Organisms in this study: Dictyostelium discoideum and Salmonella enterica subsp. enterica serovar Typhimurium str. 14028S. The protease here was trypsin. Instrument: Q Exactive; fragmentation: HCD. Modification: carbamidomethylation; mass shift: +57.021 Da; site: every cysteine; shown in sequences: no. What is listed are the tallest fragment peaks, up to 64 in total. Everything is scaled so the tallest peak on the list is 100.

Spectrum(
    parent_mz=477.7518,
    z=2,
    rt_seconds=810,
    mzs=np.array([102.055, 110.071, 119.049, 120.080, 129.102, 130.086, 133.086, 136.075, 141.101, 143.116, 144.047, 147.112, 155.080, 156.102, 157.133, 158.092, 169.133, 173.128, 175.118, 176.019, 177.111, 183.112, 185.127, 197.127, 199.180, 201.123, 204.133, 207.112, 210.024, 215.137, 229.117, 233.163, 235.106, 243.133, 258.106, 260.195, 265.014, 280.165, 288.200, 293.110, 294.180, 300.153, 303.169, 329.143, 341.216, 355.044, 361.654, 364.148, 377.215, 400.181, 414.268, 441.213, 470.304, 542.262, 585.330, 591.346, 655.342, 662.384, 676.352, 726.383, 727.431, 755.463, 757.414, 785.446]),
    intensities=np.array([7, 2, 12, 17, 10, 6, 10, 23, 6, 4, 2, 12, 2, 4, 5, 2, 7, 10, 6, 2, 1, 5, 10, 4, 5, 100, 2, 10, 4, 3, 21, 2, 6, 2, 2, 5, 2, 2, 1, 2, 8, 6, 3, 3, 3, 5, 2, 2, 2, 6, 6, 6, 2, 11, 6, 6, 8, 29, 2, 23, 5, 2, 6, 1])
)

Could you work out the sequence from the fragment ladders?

The precursor, m/z 477.7518 with charge state 2+, has neutral mass 953.489 Da.

With water plus a proton (19.018) as the starting point, the y ladder from the C-terminus reads:
y1 147.112: +128.094 = K
y2 294.180: +147.068 = F
y3 441.213: +147.033 = M(+15.99)
y4 542.262: +101.049 = T
y5 655.342: +113.080 = L/I
y6 726.383: +71.041 = A
Interval from the last y ion to the full peptide (MH+): 228.11 = possibly D + L/I, or E + V (order not shown)

b series (read from the N-terminus; start 1.007, a proton):
b2 229.117: +228.110 = possibly D + L/I, or E + V, or M + P (order not shown)
b3 300.153: +71.036 = A

These steps get as far as <228.110>ALTM(ox)FK, leaving the gaps open. Leu and Ile weigh the same, so both are written L.

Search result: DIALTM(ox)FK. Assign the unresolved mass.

The gap of 228.110 is DI, calculated 228.111.
Its calculated mass is 953.489 Da, and the precursor gives 953.489.

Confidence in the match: secure, 99%
Assigned peaks: 120.080 -> immonium F, 129.102 -> y1-H2O, 130.086 -> y1-NH3, 147.112 -> y1, 157.133 -> int IA-CO, 185.127 -> int IA, 197.127 -> int LT-H2O, 201.123 -> a2, 215.137 -> int LT, 229.117 -> b2, 294.180 -> y2, 300.153 -> b3, 377.215 -> y3-CH4SO, 441.213 -> y3, 542.262 -> y4, 591.346 -> y5-CH4SO, 655.342 -> y5, 662.384 -> y6-CH4SO, 726.383 -> y6